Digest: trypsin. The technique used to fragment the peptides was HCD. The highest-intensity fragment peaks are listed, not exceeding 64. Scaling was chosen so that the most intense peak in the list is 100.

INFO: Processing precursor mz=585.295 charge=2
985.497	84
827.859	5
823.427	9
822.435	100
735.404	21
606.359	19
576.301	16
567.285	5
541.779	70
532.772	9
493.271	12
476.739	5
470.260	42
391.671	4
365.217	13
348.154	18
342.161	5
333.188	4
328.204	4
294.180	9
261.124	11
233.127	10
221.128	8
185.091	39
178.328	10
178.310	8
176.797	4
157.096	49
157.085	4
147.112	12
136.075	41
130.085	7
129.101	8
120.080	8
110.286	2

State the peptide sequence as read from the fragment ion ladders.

The precursor m/z of 585.295 at charge 2+ translates to a neutral mass of 1168.575 Da.

y series, C-terminal end first, starting from the mass of water plus a proton (19.018):
y1 147.112: +128.094 = K
y2 294.180: +147.068 = F
y3 365.217: +71.037 = A
y4 493.271: +128.054 = Q
y5 606.359: +113.088 = L/I
y6 735.404: +129.045 = E
y7 822.435: +87.031 = S
y8 985.497: +163.062 = Y
MH+ minus the last y ion: 184.09 = a gap that fits P + S (order open)

Starting from a proton (1.007), the b series reads from the N-terminus:
b2 185.091: +184.084 = a gap that fits P + S (order open)
b3 348.154: +163.063 = Y

Sequence with mass gaps: [184.084 Da]YSELQAFK. L stands for leucine or isoleucine, which have the same mass.

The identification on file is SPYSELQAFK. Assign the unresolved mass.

SP accounts for the 184.084 gap (calc. 184.085).
Peptide mass: 1168.576 Da (calculated).

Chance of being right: 99%
Fragment assignments: {"y1": 147.112, "y2": 294.180, "y3": 365.217, "y4": 493.271, "y5": 606.359, "y6": 735.404, "y7": 822.435, "y8": 985.497, "y9 2+": 541.779, "b2": 185.091, "b3": 348.154, "y1-H2O": 129.101, "y1-NH3": 130.085, "y9-H2O 2+": 532.772, "a2": 157.096, "int PY-CO": 233.127, "int PY": 261.124, "immonium F": 120.080, "immonium Y": 136.075}